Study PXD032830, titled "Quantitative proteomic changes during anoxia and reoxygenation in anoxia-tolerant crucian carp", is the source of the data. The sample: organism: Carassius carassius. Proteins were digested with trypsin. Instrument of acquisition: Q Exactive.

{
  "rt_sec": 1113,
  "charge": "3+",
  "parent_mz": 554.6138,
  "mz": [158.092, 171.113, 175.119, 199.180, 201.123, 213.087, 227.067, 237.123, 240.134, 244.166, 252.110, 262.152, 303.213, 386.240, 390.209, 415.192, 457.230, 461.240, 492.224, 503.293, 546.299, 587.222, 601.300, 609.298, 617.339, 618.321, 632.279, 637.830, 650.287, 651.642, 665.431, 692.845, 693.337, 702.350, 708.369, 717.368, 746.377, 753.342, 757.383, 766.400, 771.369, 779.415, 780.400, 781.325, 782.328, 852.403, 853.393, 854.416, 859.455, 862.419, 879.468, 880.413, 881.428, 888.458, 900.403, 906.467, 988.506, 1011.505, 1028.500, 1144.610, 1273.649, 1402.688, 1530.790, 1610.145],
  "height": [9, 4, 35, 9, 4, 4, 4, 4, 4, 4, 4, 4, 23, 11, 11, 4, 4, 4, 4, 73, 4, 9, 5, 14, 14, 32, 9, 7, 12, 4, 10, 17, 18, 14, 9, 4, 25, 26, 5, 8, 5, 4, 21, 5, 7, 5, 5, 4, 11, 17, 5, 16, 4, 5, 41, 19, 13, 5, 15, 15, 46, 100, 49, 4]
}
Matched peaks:
  175.12 y1
  262.15 y2
  390.21 y3
  503.29 y4
  618.32 y5
  746.38 y6
  859.46 y7
  988.51 y8
  1144.61 y9
  1273.65 y10
  1402.69 y11
  1530.79 y12
  158.09 y1-NH3
  601.30 y5-NH3
  692.85 y11-H2O++
  693.34 y11-NH3++
  757.38 y12-NH3++
  415.19 EER internal
Match: MKEERELQDIQSR
Probability correct: 99%
PTMs: none; Monoisotopic mass: 1660.8203 Da; Share of listed intensity explained: 53%; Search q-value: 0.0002; Precursor neutral mass: 1660.820 Da; Order not fixed by the main ion series: none